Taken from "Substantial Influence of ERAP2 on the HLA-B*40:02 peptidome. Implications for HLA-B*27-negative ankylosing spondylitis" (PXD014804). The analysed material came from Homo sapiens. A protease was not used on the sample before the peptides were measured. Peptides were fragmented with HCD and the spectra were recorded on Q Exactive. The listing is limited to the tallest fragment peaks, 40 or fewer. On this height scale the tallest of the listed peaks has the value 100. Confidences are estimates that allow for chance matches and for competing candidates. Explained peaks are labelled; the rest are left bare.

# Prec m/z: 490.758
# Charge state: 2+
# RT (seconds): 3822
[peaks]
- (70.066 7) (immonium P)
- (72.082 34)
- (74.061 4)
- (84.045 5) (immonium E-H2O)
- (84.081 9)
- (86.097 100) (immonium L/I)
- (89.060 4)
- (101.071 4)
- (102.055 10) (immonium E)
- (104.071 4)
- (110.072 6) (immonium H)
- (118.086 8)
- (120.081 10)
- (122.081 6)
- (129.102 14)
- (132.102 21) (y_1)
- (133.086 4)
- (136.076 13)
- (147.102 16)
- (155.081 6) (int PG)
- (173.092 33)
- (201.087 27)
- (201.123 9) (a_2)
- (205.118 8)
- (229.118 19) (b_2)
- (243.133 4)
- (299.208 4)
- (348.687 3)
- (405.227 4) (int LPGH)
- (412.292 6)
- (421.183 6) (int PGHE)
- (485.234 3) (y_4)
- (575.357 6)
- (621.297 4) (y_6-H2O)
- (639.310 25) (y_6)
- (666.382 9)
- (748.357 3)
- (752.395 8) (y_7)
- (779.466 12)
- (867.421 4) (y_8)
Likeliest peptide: IDLPGHESL (near certain)
PTMs: none
Calculated monoisotopic mass: 979.4975 Da
Explained intensity: 49%
From protein: Signal recognition particle receptor subunit beta (SRPRB, Q9Y5M8)
Taxon: Homo sapiens
Measured neutral mass: 979.501 Da
Order not shown by the fragments: P4-G5, H6-S8